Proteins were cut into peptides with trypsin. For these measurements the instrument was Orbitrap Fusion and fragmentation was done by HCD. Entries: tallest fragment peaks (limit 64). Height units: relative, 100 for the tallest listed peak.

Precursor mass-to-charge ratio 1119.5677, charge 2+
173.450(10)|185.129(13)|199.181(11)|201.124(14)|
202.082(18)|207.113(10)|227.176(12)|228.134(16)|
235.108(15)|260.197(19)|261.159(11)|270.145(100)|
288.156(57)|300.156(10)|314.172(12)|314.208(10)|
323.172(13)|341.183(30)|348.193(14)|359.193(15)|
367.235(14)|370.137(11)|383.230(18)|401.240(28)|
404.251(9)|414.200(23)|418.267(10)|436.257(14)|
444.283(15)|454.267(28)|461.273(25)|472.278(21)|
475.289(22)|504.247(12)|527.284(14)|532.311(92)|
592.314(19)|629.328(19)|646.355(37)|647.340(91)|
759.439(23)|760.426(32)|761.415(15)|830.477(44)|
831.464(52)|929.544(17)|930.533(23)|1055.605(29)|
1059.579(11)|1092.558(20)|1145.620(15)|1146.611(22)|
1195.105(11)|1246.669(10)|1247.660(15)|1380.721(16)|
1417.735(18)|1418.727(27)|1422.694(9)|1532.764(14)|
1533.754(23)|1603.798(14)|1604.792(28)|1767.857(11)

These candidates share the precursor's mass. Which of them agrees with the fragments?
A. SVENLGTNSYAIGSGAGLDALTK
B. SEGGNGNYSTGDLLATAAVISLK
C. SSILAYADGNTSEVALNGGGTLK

Option C, SSILAYADGNTSEVALNGGGTLK.

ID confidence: 99%
Peak annotations: y2 +LK at 260.197, y4 +GT at 418.267, y5 +G at 475.289, y6 +G at 532.311, y7 +N at 646.355, y8 +L at 759.439, y9 +A at 830.477, y10 +V at 929.544, y12 +SE at 1145.620, y13 +T at 1246.669, y15 +GN at 1417.735, y16 +D at 1532.764, y17 +A at 1603.798, b3 +SSI at 288.156, b4 +L at 401.240, b5 +A at 472.278, y7-NH3 at 629.328, b3-H2O at 270.145, b4-H2O at 383.230, b5-H2O at 454.267, a5 at 444.283, internal LA at 185.129, internal IL-CO at 199.181, internal SI at 201.124, internal AY-CO at 207.113, internal IL at 227.176, internal LN at 228.134, internal AY at 235.108, internal EVA at 300.156, internal SIL at 314.208, internal LAY at 348.193, y15 13C at 1418.727, y16 13C at 1533.754